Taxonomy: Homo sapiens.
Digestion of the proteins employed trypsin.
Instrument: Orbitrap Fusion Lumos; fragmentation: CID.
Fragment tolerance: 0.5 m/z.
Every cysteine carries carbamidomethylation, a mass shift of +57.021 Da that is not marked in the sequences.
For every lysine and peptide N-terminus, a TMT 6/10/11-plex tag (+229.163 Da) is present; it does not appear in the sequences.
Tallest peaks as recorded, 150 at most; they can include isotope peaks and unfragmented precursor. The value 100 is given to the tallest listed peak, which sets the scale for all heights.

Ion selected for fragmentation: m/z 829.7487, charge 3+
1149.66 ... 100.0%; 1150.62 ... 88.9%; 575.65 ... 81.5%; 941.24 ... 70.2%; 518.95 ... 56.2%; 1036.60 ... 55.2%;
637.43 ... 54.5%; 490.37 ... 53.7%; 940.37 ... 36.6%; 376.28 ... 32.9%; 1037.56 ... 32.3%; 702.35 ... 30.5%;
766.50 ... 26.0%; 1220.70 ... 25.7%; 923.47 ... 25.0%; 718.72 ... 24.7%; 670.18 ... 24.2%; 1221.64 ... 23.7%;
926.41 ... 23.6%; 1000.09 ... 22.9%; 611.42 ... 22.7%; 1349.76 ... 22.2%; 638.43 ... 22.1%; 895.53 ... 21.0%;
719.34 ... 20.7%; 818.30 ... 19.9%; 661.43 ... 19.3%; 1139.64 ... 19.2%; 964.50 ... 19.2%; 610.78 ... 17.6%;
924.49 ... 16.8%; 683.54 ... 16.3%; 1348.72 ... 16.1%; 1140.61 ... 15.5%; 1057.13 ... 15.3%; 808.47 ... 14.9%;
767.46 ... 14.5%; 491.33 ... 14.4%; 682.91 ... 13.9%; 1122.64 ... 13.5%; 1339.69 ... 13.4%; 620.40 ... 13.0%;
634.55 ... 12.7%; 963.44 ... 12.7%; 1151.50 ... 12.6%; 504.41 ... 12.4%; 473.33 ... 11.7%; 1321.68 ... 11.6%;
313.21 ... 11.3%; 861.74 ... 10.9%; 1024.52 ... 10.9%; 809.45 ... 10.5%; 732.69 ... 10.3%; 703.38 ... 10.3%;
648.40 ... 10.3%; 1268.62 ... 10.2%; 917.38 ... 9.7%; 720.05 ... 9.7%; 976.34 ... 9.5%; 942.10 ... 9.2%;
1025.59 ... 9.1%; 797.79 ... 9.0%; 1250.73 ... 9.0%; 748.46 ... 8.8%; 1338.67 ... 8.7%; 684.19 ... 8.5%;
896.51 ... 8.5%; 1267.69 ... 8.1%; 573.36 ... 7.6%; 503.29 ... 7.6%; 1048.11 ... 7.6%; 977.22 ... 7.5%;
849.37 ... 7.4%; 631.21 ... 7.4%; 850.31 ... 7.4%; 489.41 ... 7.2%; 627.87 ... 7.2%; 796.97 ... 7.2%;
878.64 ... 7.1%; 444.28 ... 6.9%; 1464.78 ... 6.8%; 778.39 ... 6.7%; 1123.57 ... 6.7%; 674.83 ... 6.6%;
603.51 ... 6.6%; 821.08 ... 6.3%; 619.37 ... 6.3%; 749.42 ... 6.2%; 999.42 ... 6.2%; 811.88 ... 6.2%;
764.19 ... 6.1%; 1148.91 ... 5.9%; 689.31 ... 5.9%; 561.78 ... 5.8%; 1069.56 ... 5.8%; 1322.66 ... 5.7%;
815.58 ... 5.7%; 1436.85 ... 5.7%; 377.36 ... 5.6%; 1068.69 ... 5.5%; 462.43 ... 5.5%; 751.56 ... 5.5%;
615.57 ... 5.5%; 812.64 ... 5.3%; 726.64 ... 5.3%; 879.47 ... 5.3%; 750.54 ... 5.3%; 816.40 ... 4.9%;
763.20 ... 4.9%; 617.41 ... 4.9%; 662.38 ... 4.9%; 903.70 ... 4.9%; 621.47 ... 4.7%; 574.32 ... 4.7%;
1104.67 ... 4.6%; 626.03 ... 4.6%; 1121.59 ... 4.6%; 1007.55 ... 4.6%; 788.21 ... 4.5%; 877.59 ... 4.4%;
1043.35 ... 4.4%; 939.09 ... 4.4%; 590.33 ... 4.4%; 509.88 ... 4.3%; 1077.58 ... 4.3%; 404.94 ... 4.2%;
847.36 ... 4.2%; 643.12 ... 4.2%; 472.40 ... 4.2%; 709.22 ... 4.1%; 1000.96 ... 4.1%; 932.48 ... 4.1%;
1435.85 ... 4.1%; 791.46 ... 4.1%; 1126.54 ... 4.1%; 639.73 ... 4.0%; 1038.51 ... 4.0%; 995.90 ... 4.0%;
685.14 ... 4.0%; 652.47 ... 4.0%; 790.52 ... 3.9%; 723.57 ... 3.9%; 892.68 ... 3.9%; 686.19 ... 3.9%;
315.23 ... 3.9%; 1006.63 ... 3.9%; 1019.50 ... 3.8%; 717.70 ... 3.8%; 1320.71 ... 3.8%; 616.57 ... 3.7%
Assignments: 376.28 y1 +K, 490.37 y2 +N, 637.43 y3 +F, 766.50 y4 +E, 895.53 y5 +E, 1024.52 y6 +E, 1139.64 y7 +D, 1267.69 y8 +Q, 634.55 y8^2, 1338.67 y9 +A, 670.18 y9^2, 590.33 b4, 661.43 b5 +A, 808.47 b6 +F, 923.47 b7 +D, 1036.60 b8 +L, 518.95 b8^2, 1149.66 b9 +I, 575.65 b9^2, 1220.70 b10 +A, 610.78 b10^2, 1348.72 b11 +Q, 732.69 b12^2 +D, 796.97 b13^2 +E, 861.74 b14^2 +E, 472.40 y2-H2O, 473.33 y2-NH3, 620.40 y3-NH3, 748.46 y4-H2O, 1007.55 y6-NH3, 1121.59 y7-H2O, 1321.68 y9-NH3, 377.36 y1 isotope, 491.33 y2 isotope, 621.47 y3-NH3 isotope, 638.43 y3 isotope, 662.38 b5 isotope, 767.46 y4 isotope, 896.51 y5 isotope, 924.49 b7 isotope, 1025.59 y6 isotope, 1037.56 b8 isotope, 1140.61 y7 isotope, 1150.62 b9 isotope, 1221.64 b10 isotope, 1322.66 y9-NH3 isotope
Best match: SGSEAFDLIAQDEEEFNK, secure, 99%
Formula: C103[13C]8H169N23[15N]2O39
Mass error: +1.0 ppm
Matched intensity: 53%
Backbone bonds with an ion: 14 of 17
Protein: Centrosomal protein of 192 kDa (CEP192, Q8TEP8)
Order not shown by the fragments: S1-E4